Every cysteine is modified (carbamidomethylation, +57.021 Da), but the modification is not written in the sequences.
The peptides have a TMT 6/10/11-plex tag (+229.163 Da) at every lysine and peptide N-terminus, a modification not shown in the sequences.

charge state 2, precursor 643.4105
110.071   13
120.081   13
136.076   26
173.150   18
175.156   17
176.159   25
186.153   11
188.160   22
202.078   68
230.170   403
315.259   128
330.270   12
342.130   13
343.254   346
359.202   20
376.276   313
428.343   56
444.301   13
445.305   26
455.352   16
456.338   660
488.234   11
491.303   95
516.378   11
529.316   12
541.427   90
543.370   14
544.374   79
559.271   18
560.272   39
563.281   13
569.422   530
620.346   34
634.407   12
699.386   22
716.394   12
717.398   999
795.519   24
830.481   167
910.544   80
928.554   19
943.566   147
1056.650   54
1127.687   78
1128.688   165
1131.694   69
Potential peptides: {"LLIPEDK": 0.99}
Error: +0.4 ppm; Precursor neutral mass: 1284.806 Da; Order not shown by the fragments: none
Assignments: 717.398 is y4, 456.338 is b2, 569.422 is b3, 230.170 is cleaved tag, 343.254 is b1, 376.276 is y1, 830.481 is y5, 943.566 is y6, 315.259 is a1, 491.303 is y2, 541.427 is a3, 910.544 is b6, 428.343 is a2, 620.346 is y3, 795.519 is b5, 699.386 is y4-H2O, 359.202 is y4(2+), 342.130 is internal PED, 634.407 is precursor-H2O(2+)

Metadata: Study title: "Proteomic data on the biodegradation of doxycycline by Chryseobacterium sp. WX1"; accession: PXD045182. Organism(s): Chryseobacterium sp. P567. Recorded for this sample: strain: WX1; material: cells; time: 24 h; medium: doxycycline degradation medium. Digestion of the proteins employed trypsin. Measured on Orbitrap Exploris 480 (HCD).